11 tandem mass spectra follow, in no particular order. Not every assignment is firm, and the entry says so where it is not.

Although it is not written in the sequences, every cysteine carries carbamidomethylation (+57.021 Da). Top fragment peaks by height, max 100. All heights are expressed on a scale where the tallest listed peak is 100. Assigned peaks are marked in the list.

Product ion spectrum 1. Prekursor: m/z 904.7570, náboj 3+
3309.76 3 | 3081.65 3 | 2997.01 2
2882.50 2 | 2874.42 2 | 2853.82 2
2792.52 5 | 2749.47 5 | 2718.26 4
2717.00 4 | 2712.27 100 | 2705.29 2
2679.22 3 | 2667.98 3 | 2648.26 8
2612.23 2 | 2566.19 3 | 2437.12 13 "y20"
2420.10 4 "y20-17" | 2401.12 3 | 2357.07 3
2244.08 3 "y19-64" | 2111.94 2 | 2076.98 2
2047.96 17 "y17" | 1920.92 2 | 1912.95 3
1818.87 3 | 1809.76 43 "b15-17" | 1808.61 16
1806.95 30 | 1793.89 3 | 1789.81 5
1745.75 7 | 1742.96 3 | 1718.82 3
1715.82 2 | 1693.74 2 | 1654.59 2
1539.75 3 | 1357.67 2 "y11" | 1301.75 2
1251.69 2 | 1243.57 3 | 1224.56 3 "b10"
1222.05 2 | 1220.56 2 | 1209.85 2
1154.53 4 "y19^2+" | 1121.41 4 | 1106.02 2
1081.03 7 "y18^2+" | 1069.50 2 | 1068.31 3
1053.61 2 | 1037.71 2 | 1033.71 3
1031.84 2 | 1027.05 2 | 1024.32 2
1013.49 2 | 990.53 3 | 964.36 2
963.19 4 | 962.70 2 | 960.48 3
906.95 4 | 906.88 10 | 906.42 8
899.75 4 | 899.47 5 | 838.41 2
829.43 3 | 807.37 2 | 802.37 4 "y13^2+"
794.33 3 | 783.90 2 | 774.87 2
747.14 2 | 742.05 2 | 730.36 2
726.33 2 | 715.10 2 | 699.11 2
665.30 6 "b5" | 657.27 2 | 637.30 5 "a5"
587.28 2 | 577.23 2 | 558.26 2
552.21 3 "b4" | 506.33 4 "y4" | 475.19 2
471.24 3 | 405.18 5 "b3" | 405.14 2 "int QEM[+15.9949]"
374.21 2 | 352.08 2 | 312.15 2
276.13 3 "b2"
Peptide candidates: {"FQEM[+15.9949]IETTLDMDQVENHEFLVK": "strong"}
Matched intensity: 25% | Taxon: Mus musculus | Measured neutral mass: 2711.249 Da

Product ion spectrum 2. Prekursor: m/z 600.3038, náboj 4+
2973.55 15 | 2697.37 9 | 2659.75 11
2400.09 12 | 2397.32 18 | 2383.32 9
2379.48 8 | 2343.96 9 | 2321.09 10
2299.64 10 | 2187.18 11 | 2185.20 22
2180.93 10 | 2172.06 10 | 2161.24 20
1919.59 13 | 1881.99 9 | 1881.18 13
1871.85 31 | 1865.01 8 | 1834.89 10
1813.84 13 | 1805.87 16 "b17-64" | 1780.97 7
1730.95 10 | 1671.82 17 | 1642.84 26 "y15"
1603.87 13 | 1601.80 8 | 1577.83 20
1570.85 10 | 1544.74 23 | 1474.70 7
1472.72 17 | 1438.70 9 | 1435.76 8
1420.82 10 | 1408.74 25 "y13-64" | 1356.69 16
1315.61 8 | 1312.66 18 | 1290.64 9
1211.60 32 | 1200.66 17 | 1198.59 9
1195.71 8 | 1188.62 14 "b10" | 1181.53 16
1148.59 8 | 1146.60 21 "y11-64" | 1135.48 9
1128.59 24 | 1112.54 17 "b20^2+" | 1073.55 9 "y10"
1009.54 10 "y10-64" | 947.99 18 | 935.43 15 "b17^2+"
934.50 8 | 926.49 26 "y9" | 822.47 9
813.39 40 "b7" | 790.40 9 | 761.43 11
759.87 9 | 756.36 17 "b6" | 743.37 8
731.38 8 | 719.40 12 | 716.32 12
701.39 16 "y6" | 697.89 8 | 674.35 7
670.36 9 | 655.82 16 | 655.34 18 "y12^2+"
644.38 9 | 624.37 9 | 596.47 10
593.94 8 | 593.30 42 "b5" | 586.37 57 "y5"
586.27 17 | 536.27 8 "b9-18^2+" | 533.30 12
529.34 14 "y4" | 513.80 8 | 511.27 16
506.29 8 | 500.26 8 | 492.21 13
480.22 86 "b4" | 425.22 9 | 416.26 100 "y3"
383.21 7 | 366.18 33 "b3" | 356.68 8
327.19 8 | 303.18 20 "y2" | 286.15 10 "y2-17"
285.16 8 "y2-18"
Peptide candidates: {"DIHNIYGLYVHM[+15.9949]AT[-18.0106]ADGLIQR": "strong"}
Matched intensity: 42% | Taxon: Mus musculus | Measured neutral mass: 2397.186 Da

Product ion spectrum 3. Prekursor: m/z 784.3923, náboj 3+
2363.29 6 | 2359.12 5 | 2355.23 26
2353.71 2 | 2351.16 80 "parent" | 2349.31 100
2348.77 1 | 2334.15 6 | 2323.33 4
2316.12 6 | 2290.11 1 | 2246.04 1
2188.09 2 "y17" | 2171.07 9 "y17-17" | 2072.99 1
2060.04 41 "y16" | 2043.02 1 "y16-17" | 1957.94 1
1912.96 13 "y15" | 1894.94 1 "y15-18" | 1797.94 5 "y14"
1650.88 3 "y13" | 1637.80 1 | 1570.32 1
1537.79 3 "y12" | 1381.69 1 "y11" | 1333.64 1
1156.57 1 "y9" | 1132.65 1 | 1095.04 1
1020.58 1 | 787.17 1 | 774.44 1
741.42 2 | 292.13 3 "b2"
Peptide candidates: {"YQFDFLRPQHSLFNYFTK": "strong"}
Matched intensity: 49% | Measured neutral mass: 2350.155 Da

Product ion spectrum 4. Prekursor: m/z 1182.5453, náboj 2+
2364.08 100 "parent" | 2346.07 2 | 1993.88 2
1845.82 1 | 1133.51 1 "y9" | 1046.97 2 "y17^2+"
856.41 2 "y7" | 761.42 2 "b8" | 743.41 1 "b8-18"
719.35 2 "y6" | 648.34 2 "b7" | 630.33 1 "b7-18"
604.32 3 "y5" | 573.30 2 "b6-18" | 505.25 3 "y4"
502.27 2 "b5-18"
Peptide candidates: {"SALTFAGLCYFNYHDVGICR": "strong"}
Matched intensity: 95% | Taxon: Mus musculus | Measured neutral mass: 2363.076 Da

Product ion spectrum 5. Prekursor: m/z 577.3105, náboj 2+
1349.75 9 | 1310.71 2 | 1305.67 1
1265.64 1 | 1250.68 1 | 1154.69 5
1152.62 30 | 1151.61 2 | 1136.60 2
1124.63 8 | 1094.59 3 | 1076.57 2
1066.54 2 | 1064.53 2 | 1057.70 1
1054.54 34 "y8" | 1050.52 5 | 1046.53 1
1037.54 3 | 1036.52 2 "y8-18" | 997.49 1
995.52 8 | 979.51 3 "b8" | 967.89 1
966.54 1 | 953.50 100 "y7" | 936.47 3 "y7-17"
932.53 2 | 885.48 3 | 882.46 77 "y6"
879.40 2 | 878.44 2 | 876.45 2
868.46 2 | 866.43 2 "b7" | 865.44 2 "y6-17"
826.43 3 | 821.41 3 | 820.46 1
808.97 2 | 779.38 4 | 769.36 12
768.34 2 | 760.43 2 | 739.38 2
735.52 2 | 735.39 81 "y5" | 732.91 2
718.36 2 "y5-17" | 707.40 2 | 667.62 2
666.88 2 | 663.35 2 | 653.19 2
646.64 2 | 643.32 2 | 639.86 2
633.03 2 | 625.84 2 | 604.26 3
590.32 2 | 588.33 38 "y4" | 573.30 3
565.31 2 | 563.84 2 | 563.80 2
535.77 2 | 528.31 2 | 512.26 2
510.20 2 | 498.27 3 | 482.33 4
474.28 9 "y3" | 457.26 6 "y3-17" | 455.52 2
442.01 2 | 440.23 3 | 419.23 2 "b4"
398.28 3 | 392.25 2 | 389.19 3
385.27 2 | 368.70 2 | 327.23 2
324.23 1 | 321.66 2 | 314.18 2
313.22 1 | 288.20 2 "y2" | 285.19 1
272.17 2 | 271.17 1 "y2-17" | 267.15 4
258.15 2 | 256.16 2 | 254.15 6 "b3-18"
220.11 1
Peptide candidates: {"VTAFFNWLR": "very strong"}
Matched intensity: 62% | Taxon: Mus musculus | Measured neutral mass: 1152.606 Da

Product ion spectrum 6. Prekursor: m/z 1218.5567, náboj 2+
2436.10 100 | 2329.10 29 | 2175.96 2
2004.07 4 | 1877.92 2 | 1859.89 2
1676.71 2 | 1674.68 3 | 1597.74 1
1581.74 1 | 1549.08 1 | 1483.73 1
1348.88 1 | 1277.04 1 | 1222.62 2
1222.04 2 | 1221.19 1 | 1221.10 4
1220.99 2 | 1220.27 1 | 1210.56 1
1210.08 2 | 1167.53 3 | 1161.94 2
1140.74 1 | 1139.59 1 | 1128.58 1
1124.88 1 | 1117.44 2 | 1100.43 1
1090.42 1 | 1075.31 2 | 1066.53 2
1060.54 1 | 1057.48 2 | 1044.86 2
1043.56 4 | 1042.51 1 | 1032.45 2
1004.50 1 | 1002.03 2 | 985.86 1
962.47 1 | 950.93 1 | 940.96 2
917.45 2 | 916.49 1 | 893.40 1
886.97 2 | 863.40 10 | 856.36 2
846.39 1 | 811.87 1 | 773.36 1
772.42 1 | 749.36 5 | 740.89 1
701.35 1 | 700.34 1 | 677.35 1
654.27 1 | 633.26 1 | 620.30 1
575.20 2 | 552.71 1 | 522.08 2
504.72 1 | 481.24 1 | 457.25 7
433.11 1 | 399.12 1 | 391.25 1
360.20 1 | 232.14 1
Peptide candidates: no confident match
Measured neutral mass: 2435.099 Da

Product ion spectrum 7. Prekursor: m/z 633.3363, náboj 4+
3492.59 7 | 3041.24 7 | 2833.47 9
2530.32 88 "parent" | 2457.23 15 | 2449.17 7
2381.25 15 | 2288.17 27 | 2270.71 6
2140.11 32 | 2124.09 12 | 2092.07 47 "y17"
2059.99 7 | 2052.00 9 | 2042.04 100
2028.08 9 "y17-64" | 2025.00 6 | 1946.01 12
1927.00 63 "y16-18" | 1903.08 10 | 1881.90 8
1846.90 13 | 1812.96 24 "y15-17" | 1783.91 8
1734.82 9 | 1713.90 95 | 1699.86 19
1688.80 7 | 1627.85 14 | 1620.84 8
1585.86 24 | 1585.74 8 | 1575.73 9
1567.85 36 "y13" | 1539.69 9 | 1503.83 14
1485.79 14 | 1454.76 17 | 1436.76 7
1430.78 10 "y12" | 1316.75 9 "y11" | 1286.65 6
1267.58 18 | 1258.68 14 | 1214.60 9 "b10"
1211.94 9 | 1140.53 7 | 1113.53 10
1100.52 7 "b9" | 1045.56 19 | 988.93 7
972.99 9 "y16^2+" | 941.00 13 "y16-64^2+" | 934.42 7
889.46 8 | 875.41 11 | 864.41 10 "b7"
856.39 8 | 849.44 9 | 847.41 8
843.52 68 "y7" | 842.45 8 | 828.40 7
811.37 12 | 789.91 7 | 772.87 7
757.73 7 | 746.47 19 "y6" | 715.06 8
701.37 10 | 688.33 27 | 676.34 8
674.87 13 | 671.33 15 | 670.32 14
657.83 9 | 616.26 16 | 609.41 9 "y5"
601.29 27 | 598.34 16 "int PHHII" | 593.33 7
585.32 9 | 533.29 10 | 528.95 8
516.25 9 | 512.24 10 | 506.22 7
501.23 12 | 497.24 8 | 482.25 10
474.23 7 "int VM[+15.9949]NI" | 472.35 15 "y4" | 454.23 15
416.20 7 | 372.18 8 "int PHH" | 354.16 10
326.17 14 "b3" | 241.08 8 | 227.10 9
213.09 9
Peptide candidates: {"LT[-18.0106]EIFDYVHNVM[+15.9949]NIPHHIIVK": "weak", "LTE[-18.0106]IFDYVHNVM[+15.9949]NIPHHIIVK": "very weak", "LTEIFD[-18.0106]YVHNVM[+15.9949]NIPHHIIVK": "very weak"}
These differ only in where the modification sits.
Taxon: Mus musculus | Measured neutral mass: 2529.316 Da

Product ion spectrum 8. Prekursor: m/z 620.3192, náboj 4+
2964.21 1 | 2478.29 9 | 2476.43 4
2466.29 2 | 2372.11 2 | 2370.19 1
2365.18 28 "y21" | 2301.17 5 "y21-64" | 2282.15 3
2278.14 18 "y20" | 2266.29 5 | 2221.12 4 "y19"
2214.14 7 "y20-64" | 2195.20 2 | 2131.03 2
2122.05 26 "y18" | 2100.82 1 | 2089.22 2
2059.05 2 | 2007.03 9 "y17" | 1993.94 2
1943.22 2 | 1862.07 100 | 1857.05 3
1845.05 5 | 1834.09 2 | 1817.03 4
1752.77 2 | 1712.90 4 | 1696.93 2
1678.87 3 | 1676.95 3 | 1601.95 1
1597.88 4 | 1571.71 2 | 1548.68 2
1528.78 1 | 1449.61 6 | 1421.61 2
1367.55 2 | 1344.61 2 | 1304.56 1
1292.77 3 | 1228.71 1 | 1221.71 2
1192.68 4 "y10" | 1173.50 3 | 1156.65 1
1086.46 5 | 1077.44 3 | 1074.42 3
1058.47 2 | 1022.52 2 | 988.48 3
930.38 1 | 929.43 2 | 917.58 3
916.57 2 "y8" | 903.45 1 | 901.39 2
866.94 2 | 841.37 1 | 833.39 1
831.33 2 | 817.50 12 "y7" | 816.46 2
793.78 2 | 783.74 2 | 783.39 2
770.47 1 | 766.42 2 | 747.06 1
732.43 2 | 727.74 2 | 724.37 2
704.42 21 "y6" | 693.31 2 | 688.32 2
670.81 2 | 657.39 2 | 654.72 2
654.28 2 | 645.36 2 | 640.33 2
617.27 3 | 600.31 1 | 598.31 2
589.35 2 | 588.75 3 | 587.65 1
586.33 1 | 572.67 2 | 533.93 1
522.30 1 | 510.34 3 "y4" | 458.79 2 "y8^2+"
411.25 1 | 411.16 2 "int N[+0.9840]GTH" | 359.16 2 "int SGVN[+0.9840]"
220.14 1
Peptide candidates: {"ISGVN[+0.9840]GTHICM[+15.9949]VFEVLGHHLLK": "strong"}
Matched intensity: 33% | Taxon: Mus musculus | Measured neutral mass: 2477.248 Da

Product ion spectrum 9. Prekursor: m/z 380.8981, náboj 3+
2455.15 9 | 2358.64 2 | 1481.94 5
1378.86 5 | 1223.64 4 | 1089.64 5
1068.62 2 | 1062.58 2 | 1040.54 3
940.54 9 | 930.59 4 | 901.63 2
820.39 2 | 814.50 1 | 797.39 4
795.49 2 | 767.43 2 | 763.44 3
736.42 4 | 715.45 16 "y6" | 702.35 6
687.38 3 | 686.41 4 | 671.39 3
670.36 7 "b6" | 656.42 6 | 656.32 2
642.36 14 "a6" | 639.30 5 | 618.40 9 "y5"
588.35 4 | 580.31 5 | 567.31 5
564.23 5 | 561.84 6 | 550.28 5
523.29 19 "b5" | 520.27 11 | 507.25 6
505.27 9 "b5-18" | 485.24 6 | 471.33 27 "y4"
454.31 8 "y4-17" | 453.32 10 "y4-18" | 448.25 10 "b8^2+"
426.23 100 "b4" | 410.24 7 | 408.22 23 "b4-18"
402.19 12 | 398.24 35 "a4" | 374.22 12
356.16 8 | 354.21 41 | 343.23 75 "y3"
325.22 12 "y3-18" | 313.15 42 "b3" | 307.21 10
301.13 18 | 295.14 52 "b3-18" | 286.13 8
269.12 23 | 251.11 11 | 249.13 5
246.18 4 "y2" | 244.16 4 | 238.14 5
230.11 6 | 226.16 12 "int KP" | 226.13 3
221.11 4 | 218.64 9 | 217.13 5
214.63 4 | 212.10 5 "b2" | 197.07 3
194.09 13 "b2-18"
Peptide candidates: {"QT[-18.0106]TLPFKPVK": "weak", "QTT[-18.0106]LPFKPVK": "weak"}
These differ only in where the modification sits.
Taxon: Mus musculus | Measured neutral mass: 1139.672 Da

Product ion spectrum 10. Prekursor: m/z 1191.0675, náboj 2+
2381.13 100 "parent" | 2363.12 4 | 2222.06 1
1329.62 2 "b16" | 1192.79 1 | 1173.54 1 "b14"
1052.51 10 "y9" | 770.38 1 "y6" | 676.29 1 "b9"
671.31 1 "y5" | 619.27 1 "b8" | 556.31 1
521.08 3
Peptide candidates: {"ASASASGSGPASELGVPGQVDFYAR": "strong"}
Matched intensity: 92% | Taxon: Mus musculus | Measured neutral mass: 2380.120 Da

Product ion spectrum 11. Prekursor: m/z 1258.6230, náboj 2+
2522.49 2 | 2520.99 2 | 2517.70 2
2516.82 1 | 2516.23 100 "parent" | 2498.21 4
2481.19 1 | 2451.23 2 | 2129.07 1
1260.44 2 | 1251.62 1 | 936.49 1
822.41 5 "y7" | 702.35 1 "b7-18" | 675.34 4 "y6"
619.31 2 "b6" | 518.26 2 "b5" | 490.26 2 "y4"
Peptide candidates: {"GTM[+15.9949]VLTTNYDNLLEIFGQQQSK": "weak"}
Measured neutral mass: 2515.231 Da

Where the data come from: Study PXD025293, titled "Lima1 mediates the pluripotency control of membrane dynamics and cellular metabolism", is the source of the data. The sample originates from Mus musculus. Proteins were proteolysed with trypsin. Spectra were acquired on timsTOF Pro. Fragment peaks have been charge-reduced to 1+ wherever their charge could be determined.